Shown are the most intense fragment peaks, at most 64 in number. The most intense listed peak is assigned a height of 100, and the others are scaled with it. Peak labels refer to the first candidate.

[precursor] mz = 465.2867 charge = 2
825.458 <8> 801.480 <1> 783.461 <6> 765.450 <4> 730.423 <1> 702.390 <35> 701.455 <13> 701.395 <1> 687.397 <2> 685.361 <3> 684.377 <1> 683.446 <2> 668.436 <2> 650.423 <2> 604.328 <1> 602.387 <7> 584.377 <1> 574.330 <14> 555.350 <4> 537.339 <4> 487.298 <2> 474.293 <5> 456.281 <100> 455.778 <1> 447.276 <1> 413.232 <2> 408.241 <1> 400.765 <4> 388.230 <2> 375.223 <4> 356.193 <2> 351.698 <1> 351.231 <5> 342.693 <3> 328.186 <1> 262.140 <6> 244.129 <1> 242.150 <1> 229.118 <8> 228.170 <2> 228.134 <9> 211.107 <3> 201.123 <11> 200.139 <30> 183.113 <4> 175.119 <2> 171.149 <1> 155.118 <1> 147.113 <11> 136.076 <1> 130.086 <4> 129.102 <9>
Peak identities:
147.113  y1 +K
262.140  y2 +D
375.223  y3 +I
474.293  y4 +V
602.387  y5 +K
701.455  y6 +V
351.231  y6++
400.765  y7++ +V
229.118  b2 +EV
328.186  b3 +V
456.281  b4 +K
555.350  b5 +V
668.436  b6 +I
783.461  b7 +D
129.102  y1-H2O
130.086  y1-NH3
244.129  y2-H2O
584.377  y5-H2O
683.446  y6-H2O
211.107  b2-H2O
537.339  b5-H2O
650.423  b6-H2O
765.450  b7-H2O
201.123  a2
228.170  internal VK
What it could be:
1) EVVKVIDK: very high, 99%
PTMs: none
Elemental formula: C42H76N10O13
Mass error: -0.5 ppm
Share of listed intensity explained: 62%
Bonds covered: 7 of 7
Measured neutral mass: 928.559 Da
Order not shown by the fragments: none

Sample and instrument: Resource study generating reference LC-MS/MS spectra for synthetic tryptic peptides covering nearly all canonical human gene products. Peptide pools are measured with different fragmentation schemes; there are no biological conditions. Conditions of this sample: run type: standard. The technique used to fragment the peptides was HCD. The peptides are synthetic standards.